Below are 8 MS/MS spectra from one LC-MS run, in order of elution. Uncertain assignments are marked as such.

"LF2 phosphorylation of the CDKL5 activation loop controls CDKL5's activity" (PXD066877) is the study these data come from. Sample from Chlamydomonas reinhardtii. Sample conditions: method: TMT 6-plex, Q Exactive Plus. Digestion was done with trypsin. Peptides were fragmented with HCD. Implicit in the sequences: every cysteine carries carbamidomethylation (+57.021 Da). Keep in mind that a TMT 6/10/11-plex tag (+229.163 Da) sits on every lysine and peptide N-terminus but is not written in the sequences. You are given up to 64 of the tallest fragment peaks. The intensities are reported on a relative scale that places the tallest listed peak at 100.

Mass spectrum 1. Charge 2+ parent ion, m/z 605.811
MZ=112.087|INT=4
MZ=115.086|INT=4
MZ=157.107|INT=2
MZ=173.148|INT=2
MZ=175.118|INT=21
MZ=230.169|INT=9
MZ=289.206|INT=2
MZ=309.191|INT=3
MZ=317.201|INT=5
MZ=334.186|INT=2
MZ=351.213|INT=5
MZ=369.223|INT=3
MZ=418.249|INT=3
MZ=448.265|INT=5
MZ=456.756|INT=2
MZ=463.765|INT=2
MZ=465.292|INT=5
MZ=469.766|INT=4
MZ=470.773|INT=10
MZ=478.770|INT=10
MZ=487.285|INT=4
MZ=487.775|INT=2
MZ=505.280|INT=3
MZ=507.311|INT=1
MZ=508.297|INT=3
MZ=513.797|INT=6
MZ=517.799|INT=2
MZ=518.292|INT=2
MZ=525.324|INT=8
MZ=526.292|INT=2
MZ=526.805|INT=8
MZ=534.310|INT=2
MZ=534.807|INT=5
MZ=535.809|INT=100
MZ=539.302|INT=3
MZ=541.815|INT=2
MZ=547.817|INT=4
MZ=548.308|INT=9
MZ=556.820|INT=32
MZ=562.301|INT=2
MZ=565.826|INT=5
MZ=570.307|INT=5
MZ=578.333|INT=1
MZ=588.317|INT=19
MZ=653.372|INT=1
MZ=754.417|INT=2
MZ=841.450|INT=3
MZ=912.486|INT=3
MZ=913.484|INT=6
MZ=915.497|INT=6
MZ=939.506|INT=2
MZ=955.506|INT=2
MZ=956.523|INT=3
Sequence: STST[Phospho]PPRR - 0.95
Marked peaks:
imm. R-NH3	112.087
y1-H2O	157.107
y1	175.118
intact tag	230.169
a1	289.206
b1	317.201
PPR internal	351.213
b2	418.249
b7-H3PO4^2+	469.766
b3	505.280
y4-H2O	507.311
y4-NH3	508.297
y4	525.324
precursor-H3PO4^2+	556.820
b4-H3PO4	588.317

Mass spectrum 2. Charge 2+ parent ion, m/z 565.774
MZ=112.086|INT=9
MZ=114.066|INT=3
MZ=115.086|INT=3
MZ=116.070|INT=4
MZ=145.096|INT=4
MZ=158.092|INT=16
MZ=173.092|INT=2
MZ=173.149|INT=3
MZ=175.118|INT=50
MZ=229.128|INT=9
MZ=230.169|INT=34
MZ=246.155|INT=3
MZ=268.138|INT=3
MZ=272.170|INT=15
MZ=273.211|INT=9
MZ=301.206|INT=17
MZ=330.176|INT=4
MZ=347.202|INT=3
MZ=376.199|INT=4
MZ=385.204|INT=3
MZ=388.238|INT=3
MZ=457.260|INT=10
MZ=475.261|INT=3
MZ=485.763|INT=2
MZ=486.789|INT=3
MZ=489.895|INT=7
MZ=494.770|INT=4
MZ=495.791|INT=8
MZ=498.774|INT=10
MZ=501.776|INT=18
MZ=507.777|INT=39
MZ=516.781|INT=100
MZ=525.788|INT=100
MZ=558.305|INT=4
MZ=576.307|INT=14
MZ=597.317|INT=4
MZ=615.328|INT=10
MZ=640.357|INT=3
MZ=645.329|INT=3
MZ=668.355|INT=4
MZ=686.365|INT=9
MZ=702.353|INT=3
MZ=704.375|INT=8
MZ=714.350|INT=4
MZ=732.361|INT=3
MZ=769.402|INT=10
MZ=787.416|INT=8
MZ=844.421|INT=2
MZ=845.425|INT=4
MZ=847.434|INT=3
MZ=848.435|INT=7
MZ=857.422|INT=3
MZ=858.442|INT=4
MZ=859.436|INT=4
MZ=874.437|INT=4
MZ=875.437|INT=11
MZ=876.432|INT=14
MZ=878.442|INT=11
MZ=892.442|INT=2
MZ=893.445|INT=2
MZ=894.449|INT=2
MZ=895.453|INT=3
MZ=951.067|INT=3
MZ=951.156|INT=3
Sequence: ASS[Phospho]TGATAR - 0.98
Marked peaks:
imm. R-NH3	112.086
AT-CO internal	145.096
y1-NH3	158.092
AT internal	173.092
y1	175.118
y2-NH3	229.128
intact tag	230.169
y2	246.155
a1	273.211
b1	301.206
y3-NH3	330.176
y3	347.202
b2	388.238
b3-H3PO4	457.260
y5	475.261
precursor-H3PO4^2+	516.781
b4-H3PO4	558.305
y6	576.307
b5-H3PO4	615.328
y7-H3PO4	645.329
b6-H3PO4	686.365
y8-H3PO4	732.361
b7-H3PO4	787.416
b8-H3PO4	858.442

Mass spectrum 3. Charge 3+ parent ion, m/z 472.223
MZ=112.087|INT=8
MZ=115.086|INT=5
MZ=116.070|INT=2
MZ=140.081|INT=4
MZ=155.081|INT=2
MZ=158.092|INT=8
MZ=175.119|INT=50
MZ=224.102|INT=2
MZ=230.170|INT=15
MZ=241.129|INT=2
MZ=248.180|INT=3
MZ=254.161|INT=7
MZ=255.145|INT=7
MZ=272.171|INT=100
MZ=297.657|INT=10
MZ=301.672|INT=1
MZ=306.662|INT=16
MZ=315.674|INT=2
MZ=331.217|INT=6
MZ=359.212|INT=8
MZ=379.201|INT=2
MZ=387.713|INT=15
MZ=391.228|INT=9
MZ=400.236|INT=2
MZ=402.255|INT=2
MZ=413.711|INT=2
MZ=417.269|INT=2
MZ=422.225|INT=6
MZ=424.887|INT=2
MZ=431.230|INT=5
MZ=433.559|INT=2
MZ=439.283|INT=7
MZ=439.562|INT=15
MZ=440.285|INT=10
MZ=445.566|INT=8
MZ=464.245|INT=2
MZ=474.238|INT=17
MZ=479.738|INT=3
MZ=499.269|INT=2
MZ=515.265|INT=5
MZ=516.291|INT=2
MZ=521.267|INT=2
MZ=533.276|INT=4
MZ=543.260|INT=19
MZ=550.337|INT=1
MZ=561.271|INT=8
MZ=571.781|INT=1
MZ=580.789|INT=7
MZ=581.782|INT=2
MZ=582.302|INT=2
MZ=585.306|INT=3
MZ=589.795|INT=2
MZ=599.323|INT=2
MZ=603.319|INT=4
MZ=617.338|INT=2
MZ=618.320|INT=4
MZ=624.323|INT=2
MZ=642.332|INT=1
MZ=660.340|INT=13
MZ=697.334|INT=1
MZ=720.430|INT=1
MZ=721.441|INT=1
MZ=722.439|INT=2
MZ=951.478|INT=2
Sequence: EDS[Phospho]PGSTTRR - 0.99
Marked peaks:
imm. R-NH3	112.087
y1-NH3	158.092
y1	175.119
intact tag	230.170
y5-H2O^2+	301.672
y2	331.217
b1	359.212
y7-NH3^2+	379.201
y7^2+	387.713
y8-H3PO4^2+	422.225
precursor-H3PO4^3+	439.562
b2	474.238
y9-H3PO4^2+	479.738
y4-NH3	516.291
b3-H3PO4	543.260
b9-H3PO4^2+	571.781
y5-NH3	603.319
y6-NH3	660.340
b5-H3PO4	697.334

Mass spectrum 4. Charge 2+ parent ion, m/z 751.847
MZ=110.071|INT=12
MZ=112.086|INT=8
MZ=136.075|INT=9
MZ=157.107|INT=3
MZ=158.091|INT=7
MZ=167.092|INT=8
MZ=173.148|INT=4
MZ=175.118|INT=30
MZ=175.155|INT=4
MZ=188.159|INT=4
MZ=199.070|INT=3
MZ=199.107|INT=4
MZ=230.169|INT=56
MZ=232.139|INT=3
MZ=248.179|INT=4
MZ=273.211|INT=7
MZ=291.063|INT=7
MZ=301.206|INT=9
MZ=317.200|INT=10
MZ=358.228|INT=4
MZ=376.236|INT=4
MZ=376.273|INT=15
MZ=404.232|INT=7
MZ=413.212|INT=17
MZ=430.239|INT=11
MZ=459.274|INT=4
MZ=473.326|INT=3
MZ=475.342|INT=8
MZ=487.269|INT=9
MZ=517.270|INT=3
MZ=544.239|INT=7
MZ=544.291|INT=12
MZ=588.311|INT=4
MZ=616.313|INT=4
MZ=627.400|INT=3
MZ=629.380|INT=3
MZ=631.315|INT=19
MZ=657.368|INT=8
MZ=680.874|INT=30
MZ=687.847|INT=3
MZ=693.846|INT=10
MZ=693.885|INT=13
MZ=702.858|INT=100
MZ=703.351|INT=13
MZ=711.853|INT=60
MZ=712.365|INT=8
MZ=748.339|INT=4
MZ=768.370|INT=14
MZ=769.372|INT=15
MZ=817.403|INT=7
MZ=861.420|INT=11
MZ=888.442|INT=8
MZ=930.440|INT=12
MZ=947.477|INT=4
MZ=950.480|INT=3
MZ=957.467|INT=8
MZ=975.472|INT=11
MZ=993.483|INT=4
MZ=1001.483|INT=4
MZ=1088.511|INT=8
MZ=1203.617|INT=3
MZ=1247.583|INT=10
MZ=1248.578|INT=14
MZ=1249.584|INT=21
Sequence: SSAS[Phospho]LCASPTGR - 0.99
Marked peaks:
imm. R-NH3	112.086
y1-H2O	157.107
y1-NH3	158.091
y1	175.118
intact tag	230.169
y2	232.139
b1	317.200
a2	376.236
b2	404.232
y4-NH3	413.212
y4	430.239
y5	517.270
b4-H3PO4	544.291
y6	588.311
b5-H3PO4	657.368
precursor-H3PO4^2+	702.858
y7	748.339
b6-H3PO4	817.403
y8	861.420
b7-H3PO4	888.442
y9-H3PO4	930.440
b8-H3PO4	975.472
y10-H3PO4	1001.483
y11-H3PO4	1088.511

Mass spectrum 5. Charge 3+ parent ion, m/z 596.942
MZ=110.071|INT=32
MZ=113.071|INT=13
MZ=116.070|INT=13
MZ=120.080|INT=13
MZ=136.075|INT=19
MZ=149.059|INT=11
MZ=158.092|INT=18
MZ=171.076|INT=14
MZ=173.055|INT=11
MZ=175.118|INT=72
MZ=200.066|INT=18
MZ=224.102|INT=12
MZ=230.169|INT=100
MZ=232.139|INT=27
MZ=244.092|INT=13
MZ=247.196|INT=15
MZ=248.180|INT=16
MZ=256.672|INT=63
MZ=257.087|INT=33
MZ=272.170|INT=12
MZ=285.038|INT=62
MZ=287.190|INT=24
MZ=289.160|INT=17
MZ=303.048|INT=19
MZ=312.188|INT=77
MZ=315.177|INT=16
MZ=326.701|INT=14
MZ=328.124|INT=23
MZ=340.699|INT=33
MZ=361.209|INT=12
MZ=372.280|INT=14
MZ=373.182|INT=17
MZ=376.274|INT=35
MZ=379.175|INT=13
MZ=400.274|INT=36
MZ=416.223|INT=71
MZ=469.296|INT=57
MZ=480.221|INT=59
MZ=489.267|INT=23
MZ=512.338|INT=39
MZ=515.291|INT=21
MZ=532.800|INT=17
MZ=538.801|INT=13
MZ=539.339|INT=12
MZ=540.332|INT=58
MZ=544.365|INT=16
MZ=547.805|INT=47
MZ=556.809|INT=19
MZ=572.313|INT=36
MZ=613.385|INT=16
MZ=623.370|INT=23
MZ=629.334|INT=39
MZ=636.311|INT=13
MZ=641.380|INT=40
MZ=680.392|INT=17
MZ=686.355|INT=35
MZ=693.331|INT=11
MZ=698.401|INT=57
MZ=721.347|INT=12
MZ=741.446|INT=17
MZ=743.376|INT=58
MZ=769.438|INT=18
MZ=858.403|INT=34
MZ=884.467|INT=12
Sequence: GLS[Phospho]ATGADGGGGVTM[Oxidation]GR - 0.98
Marked peaks:
y1-NH3	158.092
y1	175.118
intact tag	230.169
y2	232.139
GAD internal	244.092
b1	287.190
y3-CH4SO	315.177
a2	372.280
y3	379.175
b2	400.274
y4-CH4SO	416.223
b3-H3PO4	469.296
y4	480.221
y5-CH4SO	515.291
b4-H3PO4	540.332
y6-CH4SO	572.313
y7-CH4SO	629.334
y6	636.311
b5-H3PO4	641.380
y8-CH4SO	686.355
y7	693.331
b6-H3PO4	698.401
b5-H2O	721.347
y9-CH4SO	743.376
b7-H3PO4	769.438
y10-CH4SO	858.403
b8-H3PO4	884.467

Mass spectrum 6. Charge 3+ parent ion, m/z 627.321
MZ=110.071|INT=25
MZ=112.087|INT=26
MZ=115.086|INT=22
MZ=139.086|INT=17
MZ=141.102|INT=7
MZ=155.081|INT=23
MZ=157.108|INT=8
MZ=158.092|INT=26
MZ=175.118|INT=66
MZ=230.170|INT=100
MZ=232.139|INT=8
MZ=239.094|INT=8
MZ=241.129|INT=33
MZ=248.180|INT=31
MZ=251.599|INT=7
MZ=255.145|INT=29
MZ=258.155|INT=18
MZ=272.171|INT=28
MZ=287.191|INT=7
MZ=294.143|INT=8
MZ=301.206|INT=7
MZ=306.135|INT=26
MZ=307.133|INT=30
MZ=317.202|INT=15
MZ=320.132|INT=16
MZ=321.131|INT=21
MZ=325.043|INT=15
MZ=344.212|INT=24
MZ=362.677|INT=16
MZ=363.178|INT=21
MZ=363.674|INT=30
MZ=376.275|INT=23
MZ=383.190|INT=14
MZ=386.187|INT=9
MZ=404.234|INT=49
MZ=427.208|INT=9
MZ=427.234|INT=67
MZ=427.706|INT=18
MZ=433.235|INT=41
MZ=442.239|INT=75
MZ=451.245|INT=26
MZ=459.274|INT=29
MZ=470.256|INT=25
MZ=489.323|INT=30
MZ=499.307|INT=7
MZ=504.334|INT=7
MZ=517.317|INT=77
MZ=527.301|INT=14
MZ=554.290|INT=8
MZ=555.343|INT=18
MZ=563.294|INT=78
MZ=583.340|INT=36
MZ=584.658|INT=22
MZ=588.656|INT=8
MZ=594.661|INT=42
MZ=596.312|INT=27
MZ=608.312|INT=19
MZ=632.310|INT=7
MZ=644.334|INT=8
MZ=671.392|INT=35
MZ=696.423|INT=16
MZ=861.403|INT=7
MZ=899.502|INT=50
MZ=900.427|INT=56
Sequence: SSLPGIDT[Phospho]RPSTSPR - 0.80; alternatively SSLPGIDTRPS[Phospho]TSPR - 0.15
The site of the modification is ambiguous.
Marked peaks (top candidate):
imm. R-NH3	112.087
y1-H2O	157.108
y1-NH3	158.092
y1	175.118
intact tag	230.170
y2-NH3	255.145
y2	272.171
b1	317.202
PGID internal	383.190
b2	404.234
y4-H2O	442.239
a3	489.323
b3-H2O	499.307
b3	517.317
precursor-H3PO4^3+	594.661
y6	644.334
b5	671.392
b7	899.502

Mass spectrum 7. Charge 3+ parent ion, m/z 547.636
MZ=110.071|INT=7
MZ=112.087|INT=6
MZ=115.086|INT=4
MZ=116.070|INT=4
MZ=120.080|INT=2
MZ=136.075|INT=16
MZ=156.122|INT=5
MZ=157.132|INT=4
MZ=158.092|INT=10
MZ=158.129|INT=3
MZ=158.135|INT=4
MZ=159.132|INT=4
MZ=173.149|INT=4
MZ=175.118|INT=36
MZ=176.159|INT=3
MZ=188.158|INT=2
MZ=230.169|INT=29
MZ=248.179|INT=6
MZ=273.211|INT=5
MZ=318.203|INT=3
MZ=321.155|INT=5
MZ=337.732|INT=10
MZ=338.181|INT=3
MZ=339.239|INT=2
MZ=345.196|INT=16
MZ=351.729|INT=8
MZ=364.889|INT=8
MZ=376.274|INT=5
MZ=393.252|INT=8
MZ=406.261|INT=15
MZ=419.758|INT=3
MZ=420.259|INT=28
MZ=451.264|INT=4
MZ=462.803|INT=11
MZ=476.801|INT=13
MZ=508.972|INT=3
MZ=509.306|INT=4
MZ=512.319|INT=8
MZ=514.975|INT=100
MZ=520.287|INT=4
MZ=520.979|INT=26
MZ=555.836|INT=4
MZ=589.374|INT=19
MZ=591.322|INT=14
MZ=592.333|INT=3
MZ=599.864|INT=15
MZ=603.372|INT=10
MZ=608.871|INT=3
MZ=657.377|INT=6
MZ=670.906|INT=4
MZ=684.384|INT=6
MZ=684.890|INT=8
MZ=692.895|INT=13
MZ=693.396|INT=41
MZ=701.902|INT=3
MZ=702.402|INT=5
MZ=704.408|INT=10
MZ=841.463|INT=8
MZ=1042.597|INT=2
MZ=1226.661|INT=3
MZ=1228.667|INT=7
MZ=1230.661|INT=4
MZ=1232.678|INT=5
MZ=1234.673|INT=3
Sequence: DKHLAS[Phospho]LYR - 0.99
Marked peaks:
imm. H	110.071
imm. R-NH3	112.087
imm. Y	136.075
y1-NH3	158.092
y1	175.118
intact tag	230.169
y2-NH3	321.155
y2	338.181
b1	345.196
b2^2+	351.729
b3^2+	420.259
y3	451.264
b4^2+	476.801
b5^2+	512.319
precursor-H3PO4^3+	514.975
y4-H3PO4	520.287
y5-H3PO4	591.322
y8-H3PO4^2+	599.864
b7-H3PO4^2+	603.372
y6-H3PO4	704.408
y7-H3PO4	841.463

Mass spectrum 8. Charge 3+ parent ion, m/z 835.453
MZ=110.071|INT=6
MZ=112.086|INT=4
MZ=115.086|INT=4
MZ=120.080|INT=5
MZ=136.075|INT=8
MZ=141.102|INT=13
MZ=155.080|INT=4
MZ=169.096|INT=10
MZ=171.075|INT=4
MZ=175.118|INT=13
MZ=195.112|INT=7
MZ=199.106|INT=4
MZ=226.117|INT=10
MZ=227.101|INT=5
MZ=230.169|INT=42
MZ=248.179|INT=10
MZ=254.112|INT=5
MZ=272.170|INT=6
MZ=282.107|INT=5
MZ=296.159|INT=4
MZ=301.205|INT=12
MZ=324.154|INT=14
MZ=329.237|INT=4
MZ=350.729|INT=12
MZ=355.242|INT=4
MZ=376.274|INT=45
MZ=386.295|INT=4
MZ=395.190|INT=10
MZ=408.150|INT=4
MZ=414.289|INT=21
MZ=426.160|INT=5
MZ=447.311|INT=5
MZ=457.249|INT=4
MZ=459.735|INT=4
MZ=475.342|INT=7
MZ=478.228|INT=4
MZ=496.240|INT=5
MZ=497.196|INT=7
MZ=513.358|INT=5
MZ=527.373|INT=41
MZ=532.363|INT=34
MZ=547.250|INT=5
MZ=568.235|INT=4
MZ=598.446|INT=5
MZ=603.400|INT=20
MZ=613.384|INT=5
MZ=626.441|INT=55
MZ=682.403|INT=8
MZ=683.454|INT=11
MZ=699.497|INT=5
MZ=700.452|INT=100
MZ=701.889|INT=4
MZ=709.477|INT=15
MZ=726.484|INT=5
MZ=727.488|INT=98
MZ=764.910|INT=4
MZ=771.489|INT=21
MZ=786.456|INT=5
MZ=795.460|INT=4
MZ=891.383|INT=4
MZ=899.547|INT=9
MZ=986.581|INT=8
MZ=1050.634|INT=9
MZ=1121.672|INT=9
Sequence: ALLVTPPEATS[Phospho]ESGAAPAGVK - 0.50; alternatively ALLVTPPEAT[Phospho]SESGAAPAGVK - 0.45
The site of the modification is ambiguous.
Marked peaks (top candidate):
AP-CO internal	141.102
AP internal	169.096
PP internal	195.112
TP internal	199.106
PAG internal	226.117
PE internal	227.101
intact tag	230.169
TPP internal	296.159
b1	301.205
PPE internal	324.154
y5^2+	350.729
y1	376.274
a2	386.295
PPEA internal	395.190
b2	414.289
y2	475.342
PPEAT internal	496.240
b3	527.373
y3	532.363
a4	598.446
y4	603.400
b4	626.441
a5	699.497
y5	700.452
b5-H2O	709.477
b5	727.488
y6	771.489
y8	899.547
y9	986.581
b8	1050.634
b9	1121.672